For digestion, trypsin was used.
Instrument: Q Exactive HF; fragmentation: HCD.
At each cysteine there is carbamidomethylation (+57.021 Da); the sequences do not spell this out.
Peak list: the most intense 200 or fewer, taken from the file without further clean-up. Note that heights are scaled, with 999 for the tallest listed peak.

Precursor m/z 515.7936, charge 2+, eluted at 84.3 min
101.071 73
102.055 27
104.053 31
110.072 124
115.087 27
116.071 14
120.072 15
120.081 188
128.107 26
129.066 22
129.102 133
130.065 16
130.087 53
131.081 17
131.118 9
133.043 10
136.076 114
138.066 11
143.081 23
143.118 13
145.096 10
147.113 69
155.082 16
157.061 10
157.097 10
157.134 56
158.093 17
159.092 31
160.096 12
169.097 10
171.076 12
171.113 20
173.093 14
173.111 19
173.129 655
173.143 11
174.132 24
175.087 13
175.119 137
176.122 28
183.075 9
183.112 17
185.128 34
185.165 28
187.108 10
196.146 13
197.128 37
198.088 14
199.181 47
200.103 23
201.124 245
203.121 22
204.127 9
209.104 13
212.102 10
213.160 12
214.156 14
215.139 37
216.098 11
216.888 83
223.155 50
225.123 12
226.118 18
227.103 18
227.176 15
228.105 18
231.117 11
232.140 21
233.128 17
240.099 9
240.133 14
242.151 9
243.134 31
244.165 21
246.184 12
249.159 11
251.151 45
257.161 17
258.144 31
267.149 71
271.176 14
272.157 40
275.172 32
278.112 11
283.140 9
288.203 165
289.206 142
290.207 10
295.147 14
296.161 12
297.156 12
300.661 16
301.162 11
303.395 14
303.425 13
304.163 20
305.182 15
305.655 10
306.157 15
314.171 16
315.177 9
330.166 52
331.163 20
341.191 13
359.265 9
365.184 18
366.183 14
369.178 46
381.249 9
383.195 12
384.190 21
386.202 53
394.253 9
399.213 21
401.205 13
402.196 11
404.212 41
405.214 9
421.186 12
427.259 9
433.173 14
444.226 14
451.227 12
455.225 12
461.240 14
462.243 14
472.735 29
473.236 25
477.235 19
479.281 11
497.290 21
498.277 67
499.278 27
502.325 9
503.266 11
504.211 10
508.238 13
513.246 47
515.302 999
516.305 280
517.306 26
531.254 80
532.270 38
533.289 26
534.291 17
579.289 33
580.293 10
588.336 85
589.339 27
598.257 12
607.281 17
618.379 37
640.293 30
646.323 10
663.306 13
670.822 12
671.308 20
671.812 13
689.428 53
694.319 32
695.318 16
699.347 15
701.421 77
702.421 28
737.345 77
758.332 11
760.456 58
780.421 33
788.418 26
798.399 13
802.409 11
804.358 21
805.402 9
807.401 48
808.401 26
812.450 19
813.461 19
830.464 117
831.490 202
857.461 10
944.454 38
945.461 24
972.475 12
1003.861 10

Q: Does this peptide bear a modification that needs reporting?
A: Nope.

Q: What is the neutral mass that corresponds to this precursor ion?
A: Subtract 1.00728 from the m/z and multiply the result by 2: 1029.573 Da.

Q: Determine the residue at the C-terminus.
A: Lysine, i.e. K.

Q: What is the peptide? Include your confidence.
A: SLEIAIEQK, firm, 99%

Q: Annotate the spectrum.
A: 101.071 Q immonium, 102.055 E immonium, 129.102 y1-H2O+, 130.087 y1-NH3+, 147.113 y1+, 173.129 a2+, 174.132 a2+ isotope, 183.112 b2-H2O+, 201.124 b2+, 257.161 y2-H2O+, 258.144 y2-NH3+, 275.172 y2+, 296.161 int(EIA-H2O), 314.171 int(EIA), 330.166 b3+, 386.202 y3-H2O+, 404.212 y3+, 405.214 y3+ isotope, 427.259 int(LEIA), 588.336 y5+, 589.339 y5+ isotope, 701.421 y6+, 702.421 y6+ isotope, 812.450 y7-H2O+, 830.464 y7+
Apparently also in the isolation window: FFPYGDASK, 2+, precursor 516.25. Ions: 295.147 b2+, 305.182 y3+, 477.235 y5+, 640.293 y6+, 737.345 y7+